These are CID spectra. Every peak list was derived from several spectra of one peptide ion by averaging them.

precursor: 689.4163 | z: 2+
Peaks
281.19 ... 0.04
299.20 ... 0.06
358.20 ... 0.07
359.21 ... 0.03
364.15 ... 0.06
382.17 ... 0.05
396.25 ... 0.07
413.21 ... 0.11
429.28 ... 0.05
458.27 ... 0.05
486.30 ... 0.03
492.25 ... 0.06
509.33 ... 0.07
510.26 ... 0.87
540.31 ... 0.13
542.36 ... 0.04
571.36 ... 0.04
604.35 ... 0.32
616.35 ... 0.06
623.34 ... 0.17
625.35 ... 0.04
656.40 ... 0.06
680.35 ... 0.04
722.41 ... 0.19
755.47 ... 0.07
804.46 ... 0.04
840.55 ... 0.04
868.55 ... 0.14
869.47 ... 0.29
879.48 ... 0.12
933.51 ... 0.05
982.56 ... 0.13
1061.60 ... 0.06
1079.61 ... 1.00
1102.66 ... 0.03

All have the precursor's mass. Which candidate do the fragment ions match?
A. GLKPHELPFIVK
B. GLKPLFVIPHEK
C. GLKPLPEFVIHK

Option B, GLKPLFVIPHEK. How many b and y ions match? 7 for A, 17 for B and 9 for C.

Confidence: confident, 99%
Marked peaks:
- 413.21: y3
- 510.26: y4
- 623.34: y5
- 722.41: y6
- 869.47: y7
- 982.56: y8
- 1079.61: y9
- 540.31: y9 2+
- 604.35: y10 2+
- 299.20: b3
- 396.25: b4
- 509.33: b5
- 656.40: b6
- 755.47: b7
- 868.55: b8
- 1102.66: b10
- 616.35: b11 2+
- 492.25: y4-H2O
- 1061.60: y9-H2O
- 281.19: b3-H2O
- 840.55: a8
- 358.20: PLF internal
- 364.15: PHE internal
- 486.30: KPLF internal
- 359.21: PLF internal M+1